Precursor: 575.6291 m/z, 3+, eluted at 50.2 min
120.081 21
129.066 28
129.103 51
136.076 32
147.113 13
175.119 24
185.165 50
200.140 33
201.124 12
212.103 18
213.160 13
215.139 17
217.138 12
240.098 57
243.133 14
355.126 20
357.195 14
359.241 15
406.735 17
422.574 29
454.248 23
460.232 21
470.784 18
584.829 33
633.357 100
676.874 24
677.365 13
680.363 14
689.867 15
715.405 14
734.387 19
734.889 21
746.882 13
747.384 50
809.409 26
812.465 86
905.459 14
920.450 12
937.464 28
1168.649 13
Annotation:
m/z 175.119: y(1)
m/z 359.241: y(3)
m/z 715.405: y(7)
m/z 812.465: y(8)
m/z 406.735: y(8)^2
m/z 470.784: y(9)^2
m/z 1168.649: y(11)
m/z 584.829: y(11)^2
m/z 633.357: y(12)^2
m/z 676.874: y(13)^2
m/z 734.387: y(14)^2
m/z 240.098: b(2)-H2O
m/z 355.126: b(3)-H2O
m/z 129.066: int GA
m/z 357.195: int PMK
m/z 454.248: int PPMK
m/z 734.889: y(14)^2+i
Sequence: EQDSPPMKPGALDAIR [0.99]
Elemental formula: C73H121N21O25S
Monoisotopic mass: 1723.8563 Da
Matched intensity: 50%
Bonds covered: 9 of 15
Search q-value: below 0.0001
From protein: Reticulon-1 (Rtn1, Q8K0T0)
Residues: 484-499

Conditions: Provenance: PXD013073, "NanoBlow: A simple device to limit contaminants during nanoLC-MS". Source species: Mus musculus. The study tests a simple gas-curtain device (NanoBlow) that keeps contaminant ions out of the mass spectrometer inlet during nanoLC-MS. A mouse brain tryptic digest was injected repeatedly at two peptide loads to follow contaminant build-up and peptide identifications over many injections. Recorded for this sample: material: brain tryptic digest; dose: 100 ng peptide injected. The peptides come from proteins digested with trypsin. Mass spectrometer: Q Exactive. Fragmentation method: HCD.